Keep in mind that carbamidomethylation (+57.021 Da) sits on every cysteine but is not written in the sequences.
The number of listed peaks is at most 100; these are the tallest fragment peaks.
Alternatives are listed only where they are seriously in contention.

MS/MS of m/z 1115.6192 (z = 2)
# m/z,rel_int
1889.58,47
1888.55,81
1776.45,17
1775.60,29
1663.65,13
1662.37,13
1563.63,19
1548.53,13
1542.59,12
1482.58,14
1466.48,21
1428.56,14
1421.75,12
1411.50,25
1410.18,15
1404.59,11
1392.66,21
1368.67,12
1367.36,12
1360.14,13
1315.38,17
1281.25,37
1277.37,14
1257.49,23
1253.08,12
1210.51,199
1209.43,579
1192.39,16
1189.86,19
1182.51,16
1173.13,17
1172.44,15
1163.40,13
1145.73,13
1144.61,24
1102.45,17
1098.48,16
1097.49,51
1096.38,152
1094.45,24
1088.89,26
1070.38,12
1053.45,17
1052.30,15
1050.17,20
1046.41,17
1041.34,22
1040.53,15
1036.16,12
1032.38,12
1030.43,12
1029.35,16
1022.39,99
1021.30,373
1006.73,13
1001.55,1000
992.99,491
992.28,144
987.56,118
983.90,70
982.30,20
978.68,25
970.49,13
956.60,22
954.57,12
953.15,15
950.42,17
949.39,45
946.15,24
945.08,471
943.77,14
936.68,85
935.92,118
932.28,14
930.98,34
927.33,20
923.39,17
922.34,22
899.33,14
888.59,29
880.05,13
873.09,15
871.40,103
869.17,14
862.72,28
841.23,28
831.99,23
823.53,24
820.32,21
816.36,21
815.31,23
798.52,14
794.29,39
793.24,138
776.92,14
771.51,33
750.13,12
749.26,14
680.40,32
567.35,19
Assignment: HVDGNLLAEFIPCPVLLLPL
How sure: 99%
Formula: C105H168N24O27S; Error: +0.3 ppm; Share of listed intensity explained: 60%; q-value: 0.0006; Neutral mass: 2229.224 Da; Order not fixed by the main ion series: H1-A8, P12-C13, P14-L16, P19-L20
Matched peaks: 820.32 (b8), 935.92 (b17-H2O^2), 945.08 (b17^2), 949.39 (b9), 950.42 (b9+i), 992.28 (b18-H2O^2), 1001.55 (b18^2), 1021.30 (y9), 1022.39 (y9+i), 1096.38 (b10), 1097.49 (b10+i), 1209.43 (b11), 1210.51 (b11+i), 1392.66 (y12-H2O), 1466.48 (b13), 1775.60 (b16), 1776.45 (b16+i), 1888.55 (b17), 1889.58 (b17+i)

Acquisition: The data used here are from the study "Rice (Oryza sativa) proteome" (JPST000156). Derived from Oryza sativa. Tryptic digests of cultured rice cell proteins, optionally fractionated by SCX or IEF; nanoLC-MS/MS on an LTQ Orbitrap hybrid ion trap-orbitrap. Conditions of this sample: material: undifferentiated cultured cells; extract: tryptic digest. Digestion protease: trypsin. The mass spectrometer used for acquisition was LTQ Orbitrap. Fragment tolerance: 0.5 m/z.